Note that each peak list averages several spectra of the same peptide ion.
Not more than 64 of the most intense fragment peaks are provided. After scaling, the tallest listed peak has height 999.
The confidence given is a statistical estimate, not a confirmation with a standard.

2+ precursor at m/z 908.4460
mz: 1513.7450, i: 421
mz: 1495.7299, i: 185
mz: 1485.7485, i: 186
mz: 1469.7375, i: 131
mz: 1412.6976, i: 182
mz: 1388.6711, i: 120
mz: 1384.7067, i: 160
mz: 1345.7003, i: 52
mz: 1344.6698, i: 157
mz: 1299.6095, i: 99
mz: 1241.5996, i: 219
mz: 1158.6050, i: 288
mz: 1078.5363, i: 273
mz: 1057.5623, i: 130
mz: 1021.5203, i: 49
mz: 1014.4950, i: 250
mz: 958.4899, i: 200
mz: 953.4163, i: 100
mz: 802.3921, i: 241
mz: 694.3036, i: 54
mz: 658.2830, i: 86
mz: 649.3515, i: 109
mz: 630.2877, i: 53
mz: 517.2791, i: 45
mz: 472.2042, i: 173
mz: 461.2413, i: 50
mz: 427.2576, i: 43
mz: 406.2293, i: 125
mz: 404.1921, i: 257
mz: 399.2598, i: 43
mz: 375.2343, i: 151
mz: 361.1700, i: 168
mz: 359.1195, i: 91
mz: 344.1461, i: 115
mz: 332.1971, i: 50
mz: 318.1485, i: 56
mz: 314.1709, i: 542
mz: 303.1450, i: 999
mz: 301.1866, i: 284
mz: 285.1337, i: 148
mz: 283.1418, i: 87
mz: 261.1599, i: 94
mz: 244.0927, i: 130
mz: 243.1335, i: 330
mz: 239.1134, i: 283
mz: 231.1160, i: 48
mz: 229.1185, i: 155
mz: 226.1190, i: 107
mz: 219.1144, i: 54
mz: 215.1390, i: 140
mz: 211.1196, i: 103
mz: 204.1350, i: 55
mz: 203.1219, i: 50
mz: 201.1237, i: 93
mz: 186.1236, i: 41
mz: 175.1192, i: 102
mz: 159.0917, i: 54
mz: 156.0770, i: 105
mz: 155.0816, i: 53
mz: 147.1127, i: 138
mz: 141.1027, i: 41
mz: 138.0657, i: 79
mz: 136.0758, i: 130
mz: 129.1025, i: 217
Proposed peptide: LDDQWTVRPGMLTHF 99%
Chemical formula: C82H122N22O23S | Monoisotopic mass: 1814.8774 Da | Intensity explained: 54% | From protein: N-acetylneuraminic acid outer membrane channel protein NanC (nanC, P69856) | Residues: 88-102 | Organism: Escherichia coli | Order not fixed by the main ion series: L1-D2, P9-M11, H14-F15
Fragment ions: 155.0816 = internal PG | 159.0917 = imm W | 201.1237 = a2 | 211.1196 = internal TH-CO | 215.1390 = internal LT | 229.1185 = b2 | 239.1134 = internal TH | 244.0927 = internal DQ | 285.1337 = y2-H2O | 303.1450 = y2 | 344.1461 = b3 | 359.1195 = internal DDQ | 404.1921 = y3 | 472.2042 = b4 | 517.2791 = y4 | 630.2877 = a5 | 658.2830 = b5 | 802.3921 = y7 | 958.4899 = y8 | 1014.4950 = b8 | 1057.5623 = y9 | 1158.6050 = y10 | 1299.6095 = b11 | 1384.7067 = a12 | 1412.6976 = b12 | 1485.7485 = a13 | 1495.7299 = b13-H2O | 1513.7450 = b13

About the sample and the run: Sample from Escherichia coli. Ion dissociation was performed by HCD.